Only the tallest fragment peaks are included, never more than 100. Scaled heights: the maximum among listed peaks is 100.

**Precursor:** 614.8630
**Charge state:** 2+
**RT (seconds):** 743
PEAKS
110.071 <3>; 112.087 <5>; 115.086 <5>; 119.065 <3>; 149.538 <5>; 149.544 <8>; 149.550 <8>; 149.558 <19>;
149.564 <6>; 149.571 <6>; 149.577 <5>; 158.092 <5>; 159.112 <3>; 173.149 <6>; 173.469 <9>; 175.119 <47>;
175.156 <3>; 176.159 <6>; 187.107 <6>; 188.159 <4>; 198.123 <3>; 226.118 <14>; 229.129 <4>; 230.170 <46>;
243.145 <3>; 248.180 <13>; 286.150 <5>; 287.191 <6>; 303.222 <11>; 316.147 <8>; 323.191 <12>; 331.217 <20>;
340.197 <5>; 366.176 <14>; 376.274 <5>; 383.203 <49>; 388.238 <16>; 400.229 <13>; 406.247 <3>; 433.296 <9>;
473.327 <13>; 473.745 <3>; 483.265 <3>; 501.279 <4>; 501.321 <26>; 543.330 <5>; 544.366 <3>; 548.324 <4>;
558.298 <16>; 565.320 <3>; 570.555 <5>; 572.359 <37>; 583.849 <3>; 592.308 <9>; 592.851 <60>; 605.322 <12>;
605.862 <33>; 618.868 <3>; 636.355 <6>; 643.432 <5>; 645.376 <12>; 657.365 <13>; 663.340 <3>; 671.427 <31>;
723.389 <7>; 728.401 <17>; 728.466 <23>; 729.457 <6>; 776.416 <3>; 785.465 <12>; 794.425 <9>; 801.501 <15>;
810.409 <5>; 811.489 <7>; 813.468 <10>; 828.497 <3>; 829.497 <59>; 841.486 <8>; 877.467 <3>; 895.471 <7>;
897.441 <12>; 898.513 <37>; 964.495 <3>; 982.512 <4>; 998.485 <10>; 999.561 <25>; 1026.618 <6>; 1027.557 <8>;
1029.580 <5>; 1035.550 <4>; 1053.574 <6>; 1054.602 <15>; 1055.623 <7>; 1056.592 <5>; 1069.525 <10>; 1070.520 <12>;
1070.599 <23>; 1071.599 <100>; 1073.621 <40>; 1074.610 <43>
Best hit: [+229.1629]-TGIAVGTPQR - firm, 99%
Modifications: a TMT 6/10/11-plex tag on the N-terminus
Chemical formula: C50[13C]4H94N15[15N]O16
Error: -1.9 ppm
Matched intensity: 44%
Protein match: Protein CMS1 (CSM1, G0S1B3)
Position in protein: 175-184
Stretches of unproven order: P8-Q9
Fragment ions:
112.087 → immonium R-NH3
158.092 → y1-NH3
175.119 → y1
230.170 → intact tag
286.150 → y2-NH3
303.222 → a1
331.217 → b1
383.203 → y3-NH3
388.238 → b2
400.229 → y3
473.327 → a3
483.265 → y4-H2O
501.279 → y4
501.321 → b3
544.366 → a4
558.298 → y5
572.359 → b4
605.862 → precursor-H2O(2+)
643.432 → a5
657.365 → y6
671.427 → b5
728.401 → y7
801.501 → a7
811.489 → b7-H2O
829.497 → b7
841.486 → y8
898.513 → y9
1026.618 → a9
1054.602 → b9
Likely co-fragmented peptide: [+229.1629]-TSFASATSAR [z=2] - b3 565.320, b4 636.355, y7 663.340, b5 723.389, b6 794.425, y8 810.409, b7 895.471, y9 897.441

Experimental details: Species of origin: Thermochaetoides thermophila. The protease here was trypsin. These are HCD spectra acquired on Q Exactive Plus.